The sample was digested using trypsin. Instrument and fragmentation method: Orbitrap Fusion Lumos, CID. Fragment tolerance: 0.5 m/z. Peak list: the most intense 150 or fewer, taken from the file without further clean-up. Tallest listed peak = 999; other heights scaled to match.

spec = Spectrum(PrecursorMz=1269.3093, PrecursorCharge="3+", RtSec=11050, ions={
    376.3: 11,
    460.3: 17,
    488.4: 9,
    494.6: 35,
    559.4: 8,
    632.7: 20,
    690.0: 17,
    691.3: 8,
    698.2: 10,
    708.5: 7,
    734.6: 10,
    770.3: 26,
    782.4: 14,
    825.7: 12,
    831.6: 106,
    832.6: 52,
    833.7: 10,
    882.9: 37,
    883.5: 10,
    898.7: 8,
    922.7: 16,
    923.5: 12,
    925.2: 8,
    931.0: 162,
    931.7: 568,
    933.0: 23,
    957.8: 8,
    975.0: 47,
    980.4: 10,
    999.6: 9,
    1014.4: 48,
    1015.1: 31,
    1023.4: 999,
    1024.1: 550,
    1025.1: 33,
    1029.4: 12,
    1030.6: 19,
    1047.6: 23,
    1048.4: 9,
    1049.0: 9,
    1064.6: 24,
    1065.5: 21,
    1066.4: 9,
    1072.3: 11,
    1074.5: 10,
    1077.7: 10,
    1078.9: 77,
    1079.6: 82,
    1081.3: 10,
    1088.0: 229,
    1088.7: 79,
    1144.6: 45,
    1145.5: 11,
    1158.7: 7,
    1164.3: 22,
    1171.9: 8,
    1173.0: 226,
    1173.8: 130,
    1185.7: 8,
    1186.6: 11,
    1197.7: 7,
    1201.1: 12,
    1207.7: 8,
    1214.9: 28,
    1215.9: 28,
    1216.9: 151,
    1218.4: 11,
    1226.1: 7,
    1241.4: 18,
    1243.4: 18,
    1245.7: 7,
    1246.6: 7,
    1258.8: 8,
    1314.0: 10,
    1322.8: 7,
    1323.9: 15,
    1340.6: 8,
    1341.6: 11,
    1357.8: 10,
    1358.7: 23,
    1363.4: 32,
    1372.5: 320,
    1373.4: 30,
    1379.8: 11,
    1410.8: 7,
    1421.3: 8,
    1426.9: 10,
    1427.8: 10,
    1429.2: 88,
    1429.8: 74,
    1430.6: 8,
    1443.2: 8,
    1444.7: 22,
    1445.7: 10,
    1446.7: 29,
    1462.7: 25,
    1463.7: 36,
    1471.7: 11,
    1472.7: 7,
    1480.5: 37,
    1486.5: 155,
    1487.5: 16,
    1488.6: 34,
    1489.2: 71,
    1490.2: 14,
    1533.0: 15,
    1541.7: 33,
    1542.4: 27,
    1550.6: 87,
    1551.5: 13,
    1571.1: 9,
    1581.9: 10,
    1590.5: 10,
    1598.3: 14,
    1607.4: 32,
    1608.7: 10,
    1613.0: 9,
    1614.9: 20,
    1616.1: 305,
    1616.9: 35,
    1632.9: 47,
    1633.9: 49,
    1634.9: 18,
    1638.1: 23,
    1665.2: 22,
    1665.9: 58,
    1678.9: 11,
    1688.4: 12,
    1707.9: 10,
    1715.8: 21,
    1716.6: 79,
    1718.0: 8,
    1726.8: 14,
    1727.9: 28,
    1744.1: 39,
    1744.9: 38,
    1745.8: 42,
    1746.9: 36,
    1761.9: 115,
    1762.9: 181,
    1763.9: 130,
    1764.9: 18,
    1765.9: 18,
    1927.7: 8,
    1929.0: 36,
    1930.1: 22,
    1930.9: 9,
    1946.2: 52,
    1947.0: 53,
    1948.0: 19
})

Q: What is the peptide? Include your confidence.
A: NYVTVMQNNPLTSGLEPSPPQC(+57.02)DYIRPSLTGK(+229.16) [very high, 99%]

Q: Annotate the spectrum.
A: y_6 at 831.6 | y_7++ at 494.6 | y_14++ at 931.0 | y_16++ at 1023.4 | y_17++ at 1088.0 | y_19++ at 1173.0 | y_24++ at 1429.2 | y_28++ at 1665.2 | b_9 at 1064.6 | b_13 at 1462.7 | b_15 at 1632.9 | b_16 at 1761.9 | b_18 at 1946.2 | b_22++ at 1214.9 | b_26++ at 1488.6 | b_9-NH3 at 1047.6 | b_12-NH3 at 1358.7 | b_13-H2O at 1444.7 | y_6 isotope at 832.6 | b_9-NH3 isotope at 1048.4 | b_9 isotope at 1065.5 | b_13-H2O isotope at 1445.7 | b_15 isotope at 1633.9 | b_18 isotope at 1947.0

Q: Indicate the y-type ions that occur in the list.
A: y6, y7, y14, y16, y17, y19, y24 and y28.

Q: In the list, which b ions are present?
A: b9, b13, b15, b16, b18, b22 and b26.

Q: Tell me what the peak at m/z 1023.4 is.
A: The ion y_16++ accounts for m/z 1023.4: the last 16 residues (PSPPQCDYIRPSLTGK), charge 2+.

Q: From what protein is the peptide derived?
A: SH2/SH3 adapter protein NCK1 (NCK1, P16333), residues 245 to 276.